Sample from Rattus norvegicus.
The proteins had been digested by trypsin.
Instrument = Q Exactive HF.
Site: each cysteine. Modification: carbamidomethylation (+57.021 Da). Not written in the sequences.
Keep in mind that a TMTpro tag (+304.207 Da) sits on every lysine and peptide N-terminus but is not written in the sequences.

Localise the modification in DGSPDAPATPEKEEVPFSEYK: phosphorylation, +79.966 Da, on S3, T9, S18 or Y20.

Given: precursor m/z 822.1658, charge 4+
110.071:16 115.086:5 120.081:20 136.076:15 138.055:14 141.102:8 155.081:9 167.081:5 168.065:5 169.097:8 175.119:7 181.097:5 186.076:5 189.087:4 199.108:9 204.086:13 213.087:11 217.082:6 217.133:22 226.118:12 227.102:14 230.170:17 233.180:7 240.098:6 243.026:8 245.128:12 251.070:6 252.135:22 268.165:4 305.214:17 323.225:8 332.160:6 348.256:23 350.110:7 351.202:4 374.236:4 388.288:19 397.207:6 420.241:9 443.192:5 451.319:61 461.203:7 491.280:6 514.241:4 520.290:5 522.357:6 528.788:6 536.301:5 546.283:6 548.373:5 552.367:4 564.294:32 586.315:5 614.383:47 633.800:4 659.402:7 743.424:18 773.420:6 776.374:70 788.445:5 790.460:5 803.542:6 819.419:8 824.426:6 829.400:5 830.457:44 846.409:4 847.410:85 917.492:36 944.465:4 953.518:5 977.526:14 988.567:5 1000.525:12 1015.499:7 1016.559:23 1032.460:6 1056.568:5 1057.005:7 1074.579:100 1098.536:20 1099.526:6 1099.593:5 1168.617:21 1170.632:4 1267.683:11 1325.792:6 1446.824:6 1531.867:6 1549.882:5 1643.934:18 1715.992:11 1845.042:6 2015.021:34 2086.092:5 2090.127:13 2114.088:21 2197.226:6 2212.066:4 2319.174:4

Result: site T9, DGSPDAPAT(ph)PEKEEVPFSEYK. The site that agrees with b3 at 564.294, b5 at 776.374 and b6 at 847.410 is T9 and not S3. y4 at 830.457, y5 at 977.526 and y6 at 1074.579: consistent with T9, not with S18. y2 at 614.383, y4 at 830.457 and y6 at 1074.579 can be matched with the modification on T9, but not with it on Y20.

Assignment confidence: very strong, 99%
Annotation: imm. F (120.081), imm. Y (136.076), internal-AP-CO (141.102), internal-AP (169.097), internal-SE-CO (189.087), internal-PE-CO (199.108), internal-PD (213.087), internal-SE (217.082), internal-PF-CO (217.133), internal-PE (227.102), internal-PF (245.128), tag ion (305.214), internal-PFS (332.160), internal-PAT(ph) (350.110), b1 (420.241), y1 (451.319), internal-PFSE (461.203), y6-H2O²⁺ (528.788), a3 (536.301), b3-H2O (546.283), b3 (564.294), y2 (614.383), internal-PEK (659.402), y3 (743.424), b5 (776.374), internal-PEKE (788.445), internal-KEEV (790.460), a6 (819.419), b6-H2O (829.400), y4 (830.457), b6 (847.410), internal-PEKEE (917.492), b7 (944.465), y5 (977.526), b8 (1015.499), internal-PEKEEV (1016.559), y6-H2O (1056.568), b14²⁺ (1057.005), y6 (1074.579), b9-H3PO4 (1098.536), b14-H3PO4 (2015.021), y12 (2090.127), b15-H3PO4 (2114.088), b15 (2212.066)